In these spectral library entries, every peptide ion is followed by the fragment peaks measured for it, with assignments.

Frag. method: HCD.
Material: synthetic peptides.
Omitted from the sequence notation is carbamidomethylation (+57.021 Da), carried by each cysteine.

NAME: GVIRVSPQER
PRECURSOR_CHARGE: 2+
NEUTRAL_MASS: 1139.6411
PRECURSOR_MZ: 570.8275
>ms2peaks
m=112.086 i=5 (imm(R-NH3))
m=129.102 i=64 (a(2))
m=147.112 i=12
m=157.096 i=6 (b(2))
m=175.119 i=85 (y(1))
m=215.139 i=6
m=216.133 i=7
m=226.153 i=5
m=230.149 i=5
m=234.146 i=5
m=253.163 i=12
m=269.126 i=7
m=287.134 i=12 (y(2)-NH3)
m=391.240 i=5
m=409.254 i=6 (b(4)-NH3)
m=426.282 i=21 (b(4))
m=436.240 i=7 (y(7)^2)
m=455.246 i=7
m=470.246 i=10
m=475.759 i=5
m=483.770 i=5 (b(9)^2)
m=484.269 i=36 (y(8)-NH3^2)
m=495.221 i=6
m=505.772 i=5
m=506.248 i=10
m=506.761 i=15
m=507.242 i=11
m=508.320 i=7 (b(5)-NH3)
m=512.247 i=16 (y(4)-NH3)
m=514.692 i=5
m=528.762 i=9
m=529.273 i=18 (y(4))
m=537.307 i=11
m=538.312 i=19
m=538.802 i=6
m=541.305 i=6
m=541.796 i=5
m=542.299 i=5
m=542.784 i=6
m=549.300 i=12
m=549.814 i=32
m=552.286 i=9
m=552.774 i=9
m=553.311 i=29
m=553.805 i=14
m=555.827 i=23
m=561.289 i=60
m=562.318 i=100 (precursor-NH3^2)
m=567.008 i=25
m=567.502 i=11
m=574.692 i=25
m=575.185 i=11
m=595.358 i=7 (b(6)-NH3)
m=612.384 i=33 (b(6))
m=616.305 i=41 (y(5))
m=715.372 i=44 (y(6))
m=781.385 i=12
m=798.350 i=6
m=837.489 i=20 (b(8))
m=854.449 i=21 (y(7)-NH3)
m=938.534 i=11
m=966.538 i=70 (b(9))
m=984.544 i=14
m=1011.483 i=12
Certainty: 0.99

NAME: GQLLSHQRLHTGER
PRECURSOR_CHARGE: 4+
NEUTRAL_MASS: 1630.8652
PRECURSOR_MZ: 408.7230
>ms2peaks
m=110.071 i=21 (imm(H))
m=120.081 i=3
m=129.066 i=14
m=129.102 i=14
m=136.076 i=3
m=141.066 i=8
m=147.113 i=4
m=152.034 i=11
m=158.092 i=4 (a(2))
m=169.061 i=22 (b(2)-NH3)
m=169.134 i=4
m=173.128 i=5 (internal LS-CO)
m=175.119 i=26 (y(1))
m=186.087 i=27 (b(2))
m=197.104 i=3 (internal SH-CO)
m=197.129 i=9
m=199.180 i=21 (internal LL-CO)
m=201.124 i=3 (internal LS)
m=225.098 i=10 (internal SH)
m=227.175 i=5 (internal LL)
m=254.150 i=3
m=361.183 i=12 (y(3))
m=366.209 i=4
m=366.856 i=4
m=372.531 i=7
m=378.535 i=30 (y(9)^3)
m=385.710 i=5
m=390.219 i=4
m=395.708 i=8
m=395.869 i=3
m=395.957 i=7
m=400.211 i=5
m=400.462 i=6
m=401.543 i=17
m=434.741 i=10 (y(7)^2)
m=439.238 i=10
m=445.242 i=22 (y(11)^3)
m=462.230 i=21 (y(4))
m=476.932 i=3
m=477.266 i=4
m=481.249 i=4
m=482.936 i=9 (y(12)^3)
m=489.766 i=7 (y(8)-H2O^2)
m=490.260 i=11 (y(8)-NH3^2)
m=498.770 i=43 (y(8)^2)
m=509.242 i=3
m=513.941 i=4
m=514.269 i=8
m=519.946 i=16
m=534.808 i=3
m=535.310 i=4 (internal HQRL)
m=558.789 i=7 (y(9)-NH3^2)
m=567.300 i=27 (y(9)^2)
m=580.799 i=4
m=593.295 i=4
m=599.288 i=8 (y(5))
m=601.811 i=13 (y(10)-H2O^2)
m=602.305 i=18 (y(10)-NH3^2)
m=610.815 i=100 (y(10)^2)
m=658.351 i=4 (y(11)-H2O^2)
m=658.852 i=6 (y(11)-H2O^2 iso1)
m=667.357 i=22 (y(11)^2)
m=712.371 i=4 (y(6))
m=1046.510 i=4
Certainty: 0.99

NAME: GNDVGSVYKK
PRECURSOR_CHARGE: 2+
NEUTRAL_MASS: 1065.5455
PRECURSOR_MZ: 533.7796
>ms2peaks
m=110.071 i=6
m=127.050 i=9
m=129.102 i=46 (y(1)-H2O)
m=130.086 i=11 (y(1)-NH3)
m=136.075 i=9 (imm(Y))
m=144.077 i=5 (a(2))
m=147.113 i=21 (y(1))
m=155.045 i=6 (b(2)-NH3)
m=157.097 i=12 (internal VG)
m=172.072 i=28 (b(2))
m=175.119 i=9
m=185.092 i=11
m=187.107 i=8 (internal SV)
m=226.118 i=11 (internal VGS-H2O)
m=230.078 i=6 (internal ND)
m=230.129 i=5
m=231.115 i=5
m=244.130 i=8 (internal VGS)
m=248.139 i=6
m=257.197 i=6 (y(2)-H2O)
m=270.072 i=14 (b(3)-NH3)
m=275.207 i=15 (y(2))
m=279.135 i=13
m=284.162 i=8
m=287.099 i=79 (b(3))
m=292.165 i=22 (internal YK)
m=323.137 i=9
m=341.144 i=29
m=358.172 i=10
m=369.138 i=5 (b(4)-NH3)
m=385.208 i=6
m=407.193 i=19 (internal GSVY)
m=415.231 i=8
m=416.208 i=5
m=438.265 i=16 (y(3))
m=448.248 i=7 (y(8)^2)
m=470.236 i=10
m=489.223 i=31
m=490.263 i=10
m=501.244 i=14
m=501.772 i=25
m=505.263 i=5 (y(9)^2)
m=511.260 i=5
m=516.267 i=9
m=519.291 i=6
m=524.732 i=36
m=525.259 i=16 (precursor-NH3^2)
m=593.291 i=7
m=617.291 i=7
m=624.379 i=11 (y(5))
m=663.280 i=7
m=663.391 i=5 (y(6)-H2O)
m=681.394 i=100 (y(6))
m=698.364 i=5
m=704.321 i=9
m=780.457 i=31 (y(7))
m=783.396 i=28
m=791.340 i=17
m=792.358 i=5 (b(8))
m=882.470 i=17
m=895.489 i=30 (y(8))
m=896.507 i=9
m=921.445 i=4
m=938.448 i=6
Certainty: 0.99